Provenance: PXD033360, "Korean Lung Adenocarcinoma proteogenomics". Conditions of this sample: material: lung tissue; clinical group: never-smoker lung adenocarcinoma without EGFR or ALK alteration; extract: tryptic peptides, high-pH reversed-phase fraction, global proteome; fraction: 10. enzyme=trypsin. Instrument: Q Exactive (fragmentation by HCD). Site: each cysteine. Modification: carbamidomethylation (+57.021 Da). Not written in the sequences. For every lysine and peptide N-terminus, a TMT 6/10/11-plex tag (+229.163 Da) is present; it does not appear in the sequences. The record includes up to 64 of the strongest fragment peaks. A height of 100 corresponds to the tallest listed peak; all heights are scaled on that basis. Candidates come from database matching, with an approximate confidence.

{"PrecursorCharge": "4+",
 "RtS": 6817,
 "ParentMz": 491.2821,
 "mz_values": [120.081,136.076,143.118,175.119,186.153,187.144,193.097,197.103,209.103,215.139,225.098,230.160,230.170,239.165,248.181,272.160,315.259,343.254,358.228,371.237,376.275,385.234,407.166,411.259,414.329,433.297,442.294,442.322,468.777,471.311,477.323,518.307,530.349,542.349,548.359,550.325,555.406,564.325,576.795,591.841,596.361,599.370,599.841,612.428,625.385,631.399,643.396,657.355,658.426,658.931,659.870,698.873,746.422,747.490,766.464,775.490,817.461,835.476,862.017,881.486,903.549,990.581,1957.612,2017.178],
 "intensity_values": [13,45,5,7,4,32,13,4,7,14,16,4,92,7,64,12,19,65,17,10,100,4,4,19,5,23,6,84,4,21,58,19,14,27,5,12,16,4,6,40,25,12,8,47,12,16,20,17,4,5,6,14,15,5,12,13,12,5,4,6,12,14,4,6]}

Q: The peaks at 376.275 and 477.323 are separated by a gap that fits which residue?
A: The step is 101.048; threonine (T) has residue mass 101.048 and matches it.

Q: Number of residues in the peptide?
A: 14 residues in total.

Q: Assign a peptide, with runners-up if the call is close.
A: IVIGYQSHADTATK [99%]

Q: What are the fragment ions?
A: 376.275 [y1 +K] | 477.323 [y2 +T] | 239.165 [y2 2+] | 548.359 [y3 +A] | 835.476 [y6 +ADT] | 343.254 [b1 +I] | 442.322 [b2 +V] | 555.406 [b3 +I] | 612.428 [b4 +G] | 775.490 [b5 +Y] | 903.549 [b6 +Q] | 990.581 [b7 +S] | 564.325 [b8 2+ +H] | 599.841 [b9 2+ +A] | 657.355 [b10 2+ +D] | 230.160 [y2-H2O 2+] | 530.349 [y3-H2O] | 631.399 [y4-H2O] | 746.422 [y5-H2O] | 817.461 [y6-H2O] | 698.873 [b11-H2O 2+] | 315.259 [a1] | 414.329 [a2] | 197.103 [SH-CO internal] | 209.103 [HA internal] | 225.098 [SH internal] | 136.076 [Y immonium] | 230.170 [whole tag]

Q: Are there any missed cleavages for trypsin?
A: It has none.

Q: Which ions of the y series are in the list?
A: y1, y2, y3 and y6.

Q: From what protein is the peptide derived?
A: Eukaryotic translation initiation factor 4E (EIF4E, P06730), residues 193 to 206.

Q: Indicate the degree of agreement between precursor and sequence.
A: Against the calculated m/z of 491.2820, the error is +0.3 ppm.